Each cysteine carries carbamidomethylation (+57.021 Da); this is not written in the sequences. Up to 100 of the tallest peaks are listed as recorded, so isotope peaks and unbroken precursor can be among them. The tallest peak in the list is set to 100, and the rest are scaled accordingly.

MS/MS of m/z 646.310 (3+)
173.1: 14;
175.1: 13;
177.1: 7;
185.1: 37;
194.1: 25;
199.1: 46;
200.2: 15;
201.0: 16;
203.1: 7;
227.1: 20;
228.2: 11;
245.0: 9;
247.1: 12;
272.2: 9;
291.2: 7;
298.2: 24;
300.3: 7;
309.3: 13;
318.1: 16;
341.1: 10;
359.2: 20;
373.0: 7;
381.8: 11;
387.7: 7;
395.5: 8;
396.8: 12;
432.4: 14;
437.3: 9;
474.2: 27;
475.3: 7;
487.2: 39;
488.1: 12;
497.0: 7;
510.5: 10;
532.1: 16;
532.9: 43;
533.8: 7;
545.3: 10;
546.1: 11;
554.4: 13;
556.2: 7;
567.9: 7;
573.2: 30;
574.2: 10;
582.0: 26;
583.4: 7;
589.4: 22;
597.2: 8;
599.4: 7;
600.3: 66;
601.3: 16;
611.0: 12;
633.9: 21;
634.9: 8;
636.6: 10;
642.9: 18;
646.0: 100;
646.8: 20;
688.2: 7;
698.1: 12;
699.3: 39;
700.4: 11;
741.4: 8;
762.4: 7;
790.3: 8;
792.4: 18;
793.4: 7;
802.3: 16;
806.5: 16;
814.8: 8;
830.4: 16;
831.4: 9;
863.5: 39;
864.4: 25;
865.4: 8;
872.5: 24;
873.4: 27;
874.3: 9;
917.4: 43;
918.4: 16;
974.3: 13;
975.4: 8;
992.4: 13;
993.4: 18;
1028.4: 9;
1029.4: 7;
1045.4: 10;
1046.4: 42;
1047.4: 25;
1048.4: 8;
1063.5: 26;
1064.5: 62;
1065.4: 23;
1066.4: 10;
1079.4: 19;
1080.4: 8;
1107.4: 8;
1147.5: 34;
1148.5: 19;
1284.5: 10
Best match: GK[Label:13C(6)15N(2)]DESQHTESMVLQSSR[Label:13C(6)15N(4)], almost certain
Formula: C64[13C]12H127N19[15N]6O31S
Monoisotopic mass: 1935.9075 Da
Explained intensity: 35%
Taxon: Homo sapiens
Observed mass: 1935.908 Da
What each peak is: 185.1 y1; 272.2 y2; 359.2 y3; 487.2 y4; 600.3 y5; 699.3 y6; 830.4 y7; 917.4 y8; 1046.4 y9; 1147.5 y10; 1284.5 y11; 642.9 y11++; 814.8 y14++; 872.5 y15++; 582.0 y15+++; 194.1 b2; 790.3 b7; 1107.4 b10; 554.4 b10++; 177.1 b2-NH3; 437.3 b8-H2O++; 341.1 y3-H2O or b9+++; 488.1 y4 isotope; 601.3 y5 isotope; 700.4 y6 isotope; 831.4 y7 isotope; 918.4 y8 isotope; 1047.4 y9 isotope; 1148.5 y10 isotope

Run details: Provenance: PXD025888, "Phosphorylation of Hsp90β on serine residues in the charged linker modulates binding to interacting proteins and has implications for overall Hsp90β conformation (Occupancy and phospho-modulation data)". The origin of the sample is Homo sapiens. Source instrument: Orbitrap Fusion. Fragment tolerance: 0.5 m/z.